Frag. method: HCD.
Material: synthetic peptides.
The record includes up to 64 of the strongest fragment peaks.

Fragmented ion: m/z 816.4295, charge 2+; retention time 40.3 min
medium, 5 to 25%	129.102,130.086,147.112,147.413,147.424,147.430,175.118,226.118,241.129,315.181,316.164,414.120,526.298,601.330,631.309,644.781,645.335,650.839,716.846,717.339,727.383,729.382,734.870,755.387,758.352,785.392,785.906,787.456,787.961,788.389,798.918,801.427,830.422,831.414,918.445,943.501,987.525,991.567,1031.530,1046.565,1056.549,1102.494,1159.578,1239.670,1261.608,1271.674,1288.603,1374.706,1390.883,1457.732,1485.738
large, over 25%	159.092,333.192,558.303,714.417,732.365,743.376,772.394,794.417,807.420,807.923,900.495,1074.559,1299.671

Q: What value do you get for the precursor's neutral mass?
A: The value is 1630.844 Da, the product of (m/z − 1.00728) and 2.

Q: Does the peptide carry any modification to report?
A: No, nothing to report.

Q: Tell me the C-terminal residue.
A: K (lysine).

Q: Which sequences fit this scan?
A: TRITELWSSPQWK
P(correct): 0.99

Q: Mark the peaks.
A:
y1-H2O 129.10
y1-NH3 130.09
y1 147.11
immonium W 159.09
PQ internal 226.12
b2-NH3 241.13
y2-H2O 315.18
y2-NH3 316.16
y2 333.19
y4 558.30
b5 601.33
y10 2+ 631.31
y5 645.34
b6 714.42
y6 732.37
b12-NH3 2+ 734.87
b12 2+ 743.38
p-H2O 2+ 807.42
p-NH3 2+ 807.92
b7 900.50
y7 918.45
b8 987.53
y8 1031.53
a9 1046.57
b9-H2O 1056.55
b9 1074.56
y10 1261.61
a11 1271.67
b11 1299.67
y11 1374.71
b12 1485.74

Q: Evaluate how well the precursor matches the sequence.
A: Calc. m/z 816.4306, error -1.4 ppm.

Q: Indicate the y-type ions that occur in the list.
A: y1, y2, y4, y5, y6, y7, y8, y10 and y11.